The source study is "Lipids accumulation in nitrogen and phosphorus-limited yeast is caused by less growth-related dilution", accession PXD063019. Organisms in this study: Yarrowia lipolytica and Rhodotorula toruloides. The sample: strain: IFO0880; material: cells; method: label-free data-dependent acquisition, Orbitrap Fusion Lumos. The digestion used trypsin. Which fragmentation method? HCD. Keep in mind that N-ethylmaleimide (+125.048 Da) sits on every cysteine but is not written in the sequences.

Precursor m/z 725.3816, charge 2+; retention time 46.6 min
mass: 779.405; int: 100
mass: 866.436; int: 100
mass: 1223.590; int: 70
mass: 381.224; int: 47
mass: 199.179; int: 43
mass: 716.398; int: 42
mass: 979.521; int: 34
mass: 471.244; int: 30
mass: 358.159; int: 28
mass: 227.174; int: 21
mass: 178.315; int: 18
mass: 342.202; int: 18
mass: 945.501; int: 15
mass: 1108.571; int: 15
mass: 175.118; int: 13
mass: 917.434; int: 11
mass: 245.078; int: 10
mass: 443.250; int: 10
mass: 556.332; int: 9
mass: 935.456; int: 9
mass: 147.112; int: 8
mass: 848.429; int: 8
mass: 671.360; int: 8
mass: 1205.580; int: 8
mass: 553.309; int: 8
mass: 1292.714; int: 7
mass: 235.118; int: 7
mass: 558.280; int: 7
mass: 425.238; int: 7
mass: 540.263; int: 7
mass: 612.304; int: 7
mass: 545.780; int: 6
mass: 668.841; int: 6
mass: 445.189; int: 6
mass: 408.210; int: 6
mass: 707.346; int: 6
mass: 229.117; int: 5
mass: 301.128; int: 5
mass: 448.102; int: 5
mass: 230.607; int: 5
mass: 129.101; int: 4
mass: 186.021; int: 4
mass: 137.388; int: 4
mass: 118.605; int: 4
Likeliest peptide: LLDELSPETAPHK (prob. 0.99)
Modifications: none
Calculated mass: 1448.7511 Da
Precursor error: -1.7 ppm
Matched intensity: 77%
Residues the ladder does not order: P7-E8, T9-A10, P11-H12
Identified fragments:
  779.405 y7
  866.436 y8
  1223.590 y11
  381.224 y3
  199.179 a2
  979.521 y9
  471.244 b4
  358.159 internal-LDE
  227.174 b2
  342.202 b3
  1108.571 y10
  245.078 internal-DE
  443.250 a4
  147.112 y1
  848.429 y8-H2O
  671.360 b6
  1205.580 y11-H2O
  553.309 y5
  235.118 internal-PH
  612.304 y11²⁺
  545.780 y10-H2O²⁺
  668.841 y12²⁺
  445.189 internal-DELS
  229.117 internal-LD
  129.101 y1-H2O